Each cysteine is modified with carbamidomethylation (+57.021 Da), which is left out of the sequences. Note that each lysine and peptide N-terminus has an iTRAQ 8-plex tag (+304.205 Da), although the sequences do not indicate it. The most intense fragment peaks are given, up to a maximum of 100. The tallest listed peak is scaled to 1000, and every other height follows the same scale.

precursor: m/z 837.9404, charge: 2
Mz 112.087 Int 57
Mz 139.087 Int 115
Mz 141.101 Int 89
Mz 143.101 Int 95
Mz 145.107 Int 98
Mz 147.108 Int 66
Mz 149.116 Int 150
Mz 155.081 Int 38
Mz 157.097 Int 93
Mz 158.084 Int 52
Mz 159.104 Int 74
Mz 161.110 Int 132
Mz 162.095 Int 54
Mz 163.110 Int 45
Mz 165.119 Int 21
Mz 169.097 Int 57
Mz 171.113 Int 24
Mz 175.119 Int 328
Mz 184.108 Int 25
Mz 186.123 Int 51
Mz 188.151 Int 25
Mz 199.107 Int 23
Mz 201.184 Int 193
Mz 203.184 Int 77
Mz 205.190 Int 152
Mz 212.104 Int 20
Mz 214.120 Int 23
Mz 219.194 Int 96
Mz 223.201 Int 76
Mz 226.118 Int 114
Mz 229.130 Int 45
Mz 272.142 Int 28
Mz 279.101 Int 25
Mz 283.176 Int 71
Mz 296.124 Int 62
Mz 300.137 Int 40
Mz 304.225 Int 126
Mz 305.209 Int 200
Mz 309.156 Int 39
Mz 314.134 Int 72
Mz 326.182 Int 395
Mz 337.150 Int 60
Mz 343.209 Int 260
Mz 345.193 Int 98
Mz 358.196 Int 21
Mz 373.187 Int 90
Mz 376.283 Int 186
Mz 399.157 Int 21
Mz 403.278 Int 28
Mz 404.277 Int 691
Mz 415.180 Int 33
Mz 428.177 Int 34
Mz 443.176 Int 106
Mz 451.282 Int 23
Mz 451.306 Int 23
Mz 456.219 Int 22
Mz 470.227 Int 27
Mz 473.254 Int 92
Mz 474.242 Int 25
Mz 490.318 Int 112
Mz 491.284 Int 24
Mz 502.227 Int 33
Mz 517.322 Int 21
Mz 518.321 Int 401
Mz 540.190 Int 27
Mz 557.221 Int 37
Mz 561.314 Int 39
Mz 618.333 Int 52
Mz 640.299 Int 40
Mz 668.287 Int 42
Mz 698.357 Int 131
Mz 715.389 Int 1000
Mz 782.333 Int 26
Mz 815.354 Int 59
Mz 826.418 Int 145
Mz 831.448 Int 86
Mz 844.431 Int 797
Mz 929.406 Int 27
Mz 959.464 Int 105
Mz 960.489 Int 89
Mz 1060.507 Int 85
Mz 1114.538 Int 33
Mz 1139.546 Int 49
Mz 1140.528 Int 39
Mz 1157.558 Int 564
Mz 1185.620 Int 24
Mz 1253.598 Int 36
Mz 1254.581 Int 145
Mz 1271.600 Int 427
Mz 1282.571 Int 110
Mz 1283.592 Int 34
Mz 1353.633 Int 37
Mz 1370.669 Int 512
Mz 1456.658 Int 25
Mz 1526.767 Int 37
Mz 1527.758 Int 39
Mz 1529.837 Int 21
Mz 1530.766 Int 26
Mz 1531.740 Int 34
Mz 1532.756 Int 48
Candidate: VNPTDEPGAFPAR
Match probability: 99%
Calculated monoisotopic mass: 1673.8680 Da
Intensity explained: 64%
Bonds covered: 11 of 12
Taxon: Phaeodactylum tricornutum
Measured neutral mass: 1673.866 Da
Order not shown by the fragments: P11-A12
Peak assignments:
- 715.389: y7
- 844.431: y8
- 404.277: b1
- 1157.558: y11
- 1271.600: y12
- 518.321: b2
- 326.182: y3-NH3
- 175.119: y1
- 343.209: y3
- 376.283: a1
- 826.418: y8-H2O
- 1254.581: y12-NH3
- 698.357: y7-NH3
- 226.118: int. PGA
- 443.176: int. PTDE
- 959.464: y9
- 473.254: y4-NH3
- 373.187: int. PGAF
- 141.101: int. PA-CO
- 960.489: b6
- 831.448: b5
- 1060.507: y10
- 314.134: int. PTD
- 296.124: int. PTD-H2O
- 169.097: int. PA
- 112.087: immonium R-NH3
- 618.333: y6
- 1139.546: y11-H2O
- 229.130: y2-NH3
- 561.314: y5
- 1140.528: y11-NH3
- 155.081: int. PG
- 1253.598: y12-H2O
- 428.177: int. NPTD
- 184.108: int. NP-CO
- 171.113: int. PT-CO
- 1185.620: b9
- 199.107: int. PT
- 358.196: y7++
- 212.104: int. NP

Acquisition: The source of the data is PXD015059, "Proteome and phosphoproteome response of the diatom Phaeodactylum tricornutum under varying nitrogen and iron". Species: Phaeodactylum tricornutum. The diatom Phaeodactylum tricornutum was grown under varying iron levels over a diel cycle, or under short-term nitrogen changes with different nitrogen sources. The proteome and phosphoproteome were profiled with iTRAQ labelling to find phosphorylation changes tied to nutrient status. The sample: material: cells. The sample was digested using trypsin. The data come from LTQ Orbitrap Velos.